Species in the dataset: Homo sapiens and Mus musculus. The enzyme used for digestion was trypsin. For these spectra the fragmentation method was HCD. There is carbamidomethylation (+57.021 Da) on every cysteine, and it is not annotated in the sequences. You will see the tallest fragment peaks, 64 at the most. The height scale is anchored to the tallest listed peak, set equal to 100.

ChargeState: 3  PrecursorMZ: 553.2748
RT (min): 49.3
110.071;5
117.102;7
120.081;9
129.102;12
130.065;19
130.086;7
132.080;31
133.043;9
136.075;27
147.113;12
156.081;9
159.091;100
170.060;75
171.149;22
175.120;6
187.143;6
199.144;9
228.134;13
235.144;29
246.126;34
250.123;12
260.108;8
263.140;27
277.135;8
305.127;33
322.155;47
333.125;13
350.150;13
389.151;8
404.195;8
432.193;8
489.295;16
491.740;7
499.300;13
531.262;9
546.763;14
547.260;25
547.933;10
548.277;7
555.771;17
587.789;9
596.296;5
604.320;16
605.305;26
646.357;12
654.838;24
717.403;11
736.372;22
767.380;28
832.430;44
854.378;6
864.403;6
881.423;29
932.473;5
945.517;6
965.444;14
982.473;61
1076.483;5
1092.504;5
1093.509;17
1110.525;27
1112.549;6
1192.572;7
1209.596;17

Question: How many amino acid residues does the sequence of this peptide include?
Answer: 12 amino acid residues.

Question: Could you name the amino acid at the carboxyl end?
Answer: Lysine (K)

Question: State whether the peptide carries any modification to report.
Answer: No reportable modification.

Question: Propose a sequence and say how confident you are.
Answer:
1) WYVVQTNYDRWK - secure, 99%

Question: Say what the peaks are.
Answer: y1-H2O at 129.10; y1-NH3 at 130.09; imm. Y at 136.08; y1 at 147.11; imm. W at 159.09; internal VV-CO at 171.15; internal VV at 199.14; internal VQ at 228.13; internal YV-CO at 235.14; internal YV at 263.14; a2 at 322.16; b2 at 350.15; y3 at 489.30; y7 2+ at 491.74; y8-H2O 2+ at 546.76; y8-NH3 2+ at 547.26; y8 2+ at 555.77; y9-H2O 2+ at 596.30; y4 at 604.32; y9 2+ at 605.31; y10 2+ at 654.84; y11 2+ at 736.37; y5 at 767.38; y6-NH3 at 864.40; y6 at 881.42; y7-NH3 at 965.44; y7 at 982.47; y8-NH3 at 1093.51; y8 at 1110.53; y9-NH3 at 1192.57; y9 at 1209.60

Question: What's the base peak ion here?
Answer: The ion at m/z 159.091 is imm. W, corresponding to the immonium ion of tryptophan.

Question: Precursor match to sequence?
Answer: Calc. m/z 553.2756, error -1.4 ppm.

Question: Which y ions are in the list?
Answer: y1, y3, y4, y5, y6, y7, y8, y9, y10 and y11.

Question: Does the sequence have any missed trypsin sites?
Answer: After R10; 1 in total.